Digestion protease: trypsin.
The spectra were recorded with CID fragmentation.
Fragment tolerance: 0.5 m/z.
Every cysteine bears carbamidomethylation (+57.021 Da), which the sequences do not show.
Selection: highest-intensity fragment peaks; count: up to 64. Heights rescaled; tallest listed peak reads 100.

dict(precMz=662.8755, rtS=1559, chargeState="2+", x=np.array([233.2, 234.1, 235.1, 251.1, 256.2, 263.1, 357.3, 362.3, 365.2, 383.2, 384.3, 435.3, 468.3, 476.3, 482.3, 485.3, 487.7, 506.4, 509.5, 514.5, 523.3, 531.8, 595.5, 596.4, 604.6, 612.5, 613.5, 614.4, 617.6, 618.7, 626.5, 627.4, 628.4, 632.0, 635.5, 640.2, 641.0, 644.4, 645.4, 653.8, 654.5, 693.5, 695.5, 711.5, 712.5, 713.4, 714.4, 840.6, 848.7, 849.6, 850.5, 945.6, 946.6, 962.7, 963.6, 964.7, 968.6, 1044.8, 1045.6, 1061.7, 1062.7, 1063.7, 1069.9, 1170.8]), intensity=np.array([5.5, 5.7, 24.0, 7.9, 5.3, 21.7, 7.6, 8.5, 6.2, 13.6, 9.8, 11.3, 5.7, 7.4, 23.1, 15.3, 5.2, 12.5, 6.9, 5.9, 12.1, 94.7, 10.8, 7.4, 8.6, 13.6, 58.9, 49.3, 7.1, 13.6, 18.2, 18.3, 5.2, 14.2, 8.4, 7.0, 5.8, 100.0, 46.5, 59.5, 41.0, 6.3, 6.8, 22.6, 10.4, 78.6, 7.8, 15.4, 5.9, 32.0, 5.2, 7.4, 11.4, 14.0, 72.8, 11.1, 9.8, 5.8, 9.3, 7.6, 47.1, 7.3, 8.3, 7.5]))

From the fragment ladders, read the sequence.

The precursor, m/z 662.8755 with charge state 2+, has neutral mass 1323.736 Da.

In the y series, reading runs from the C-terminus and begins at water plus a proton (19.018):
y? 256.2: +237.2 = residues not identified by this step
y? 357.3: +101.1 = T
y? 485.3: +128.0 = K/Q
y? 614.4: +129.1 = E
y? 713.4: +99.0 = V
y? 849.6: +136.2 = residues not identified by this step
y? 963.6: +114.0 = N
y? 1062.7: +99.1 = V
Remainder from the last y ion to MH+: 262.0 = a gap that could be D + F, or D + M(+15.99), or M + M, or V + Y

b ions read from the N-terminal end; the starting point is a proton (1.007):
b2 263.1: +262.1 = a gap that could be D + F, or D + M(+15.99), or M + M, or V + Y
b3 362.3: +99.2 = V
b4 476.3: +114.0 = N
b? 612.5: +136.2 = residues not identified by this step
b? 711.5: +99.0 = V
b? 840.6: +129.1 = E
b? 968.6: +128.0 = K/Q
b? 1170.8: +202.2 = a gap that could be A + M, or D + S, or T + T
From the last b ion to the whole peptide (MH+ - H2O): 135.9 = residues not identified by this step

Joining the ladders at b 1170.8 and y 256.2: 101.2 = T

So far the sequence reads <gap 262.1>VN<gap 136.2>VE(K/Q)TT<gap 135.9>, with masses in place of the unread parts.

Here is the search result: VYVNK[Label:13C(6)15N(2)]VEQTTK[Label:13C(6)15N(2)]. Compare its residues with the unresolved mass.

The gap of 262.1 is VY, calculated 262.132.
The gap of 136.2 is K[Label:13C(6)15N(2)], calculated 136.109.
The gap of 135.9 is K[Label:13C(6)15N(2)], calculated 136.109.
The whole peptide comes to 1323.737 Da, against 1323.736 measured.

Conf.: high
Peak annotations:
235.1,a_2+
256.2,y_2+
263.1,b_2+
357.3,y_3+
362.3,b_3+
468.3,y_4-NH3+
476.3,b_4+
482.3,y_8++
485.3,y_4+
531.8,y_9++
595.5,b_5-NH3+
604.6,y_10-H2O++
612.5,b_5+
613.5,y_10++
614.4,y_5+
653.8,precursor-H2O++
693.5,b_6-H2O+
695.5,y_6-H2O+
711.5,b_6+
712.5,b_6+ iso1
713.4,y_6+
714.4,y_6+ iso1
840.6,b_7+
849.6,y_7+
850.5,y_7+ iso1
945.6,y_8-H2O+
946.6,y_8-NH3+
963.6,y_8+
964.7,y_8+ iso1
968.6,b_8+
1044.8,y_9-H2O+
1045.6,y_9-NH3+
1062.7,y_9+
1063.7,y_9+ iso1
1170.8,b_10+